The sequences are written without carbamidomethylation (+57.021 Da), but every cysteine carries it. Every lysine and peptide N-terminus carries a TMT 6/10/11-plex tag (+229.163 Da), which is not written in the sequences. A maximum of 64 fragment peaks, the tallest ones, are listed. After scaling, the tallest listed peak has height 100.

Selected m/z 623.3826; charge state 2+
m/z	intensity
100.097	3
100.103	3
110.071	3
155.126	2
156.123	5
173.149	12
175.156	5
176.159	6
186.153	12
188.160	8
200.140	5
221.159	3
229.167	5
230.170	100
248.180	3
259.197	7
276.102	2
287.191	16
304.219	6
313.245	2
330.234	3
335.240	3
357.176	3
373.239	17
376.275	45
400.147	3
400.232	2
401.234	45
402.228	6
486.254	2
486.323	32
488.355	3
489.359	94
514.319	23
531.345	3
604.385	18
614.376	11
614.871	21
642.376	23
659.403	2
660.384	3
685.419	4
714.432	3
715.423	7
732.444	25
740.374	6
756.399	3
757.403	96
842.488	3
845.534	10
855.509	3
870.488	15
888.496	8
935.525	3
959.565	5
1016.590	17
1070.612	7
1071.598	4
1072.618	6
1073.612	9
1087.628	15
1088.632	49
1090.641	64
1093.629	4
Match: GNIQDLK (0.99)
Mods: only the fixed ones
Precursor error: +1.0 ppm
Backbone bonds with an ion: 6 of 6
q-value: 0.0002
Cleavage: one end was not made by the enzyme
Assigned peaks: cleaved tag = 230.170, a1 = 259.197, b1 = 287.191, int. IQD = 357.176, a2 = 373.239, y1 = 376.275, b2 = 401.234, a3 = 486.323, y2 = 489.359, b3 = 514.319, y3 = 604.385, parent-H2O++ = 614.376, parent-NH3++ = 614.871, b4 = 642.376, y4-H2O = 714.432, y4-NH3 = 715.423, y4 = 732.444, b5-NH3 = 740.374, b5 = 757.403, a6 = 842.488, y5 = 845.534, b6 = 870.488, y6 = 959.565

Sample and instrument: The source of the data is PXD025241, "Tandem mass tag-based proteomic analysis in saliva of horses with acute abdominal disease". Biological source: Equus caballus. The sample: material: saliva; mixed conditions: acute abdominal disease and healthy horses with pooled internal standard. The proteins had been digested by trypsin. Analysis was carried out on Q Exactive Plus.